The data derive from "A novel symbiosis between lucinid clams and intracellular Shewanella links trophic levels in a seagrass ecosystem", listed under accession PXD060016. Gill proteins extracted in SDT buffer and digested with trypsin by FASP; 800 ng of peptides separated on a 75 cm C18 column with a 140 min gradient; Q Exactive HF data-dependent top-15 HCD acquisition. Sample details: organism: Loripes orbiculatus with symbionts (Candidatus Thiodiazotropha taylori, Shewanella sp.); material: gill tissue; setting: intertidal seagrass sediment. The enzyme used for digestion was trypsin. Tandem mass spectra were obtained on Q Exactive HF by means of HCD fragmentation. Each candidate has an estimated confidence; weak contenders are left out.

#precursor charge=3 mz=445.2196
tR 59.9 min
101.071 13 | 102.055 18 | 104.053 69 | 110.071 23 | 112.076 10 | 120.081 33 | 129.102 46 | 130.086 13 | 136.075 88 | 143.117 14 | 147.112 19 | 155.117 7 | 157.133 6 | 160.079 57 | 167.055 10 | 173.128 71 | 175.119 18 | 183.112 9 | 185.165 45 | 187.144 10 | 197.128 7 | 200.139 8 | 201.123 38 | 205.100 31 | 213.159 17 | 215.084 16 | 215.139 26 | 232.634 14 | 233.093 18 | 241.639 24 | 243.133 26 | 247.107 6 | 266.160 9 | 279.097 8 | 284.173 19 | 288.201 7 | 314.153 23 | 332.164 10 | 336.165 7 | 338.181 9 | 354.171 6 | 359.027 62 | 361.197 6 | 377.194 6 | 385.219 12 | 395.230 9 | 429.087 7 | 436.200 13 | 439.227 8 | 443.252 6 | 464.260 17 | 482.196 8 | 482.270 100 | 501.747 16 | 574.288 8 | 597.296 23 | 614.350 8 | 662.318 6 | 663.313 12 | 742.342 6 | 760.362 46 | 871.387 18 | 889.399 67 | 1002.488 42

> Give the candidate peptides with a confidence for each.
MTVIEYDPTHK - 99%

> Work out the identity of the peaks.
102.055 imm. E, 104.053 imm. M, 110.071 imm. H, 129.102 y1-18, 130.086 y1-17, 136.075 imm. Y, 147.112 y1, 173.128 internal-TV-28, 183.112 internal-TV-18, 185.165 internal-VI-28, 201.123 internal-TV, 205.100 a2, 213.159 internal-VI, 215.084 b2-18, 215.139 internal-IE-28, 232.634 y4-18^2, 233.093 b2, 241.639 y4^2, 243.133 internal-IE, 266.160 y2-18, 279.097 internal-YD, 284.173 y2, 314.153 b3-18, 332.164 b3, 336.165 internal-PTH, 385.219 y3, 436.200 y7-18^2, 464.260 y4-18, 482.270 y4, 501.747 y8^2, 574.288 b5, 597.296 y5, 742.342 y6-18, 760.362 y6, 871.387 y7-18, 889.399 y7, 1002.488 y8

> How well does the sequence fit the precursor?
Theoretical m/z 445.2201; mass error -1.1 ppm.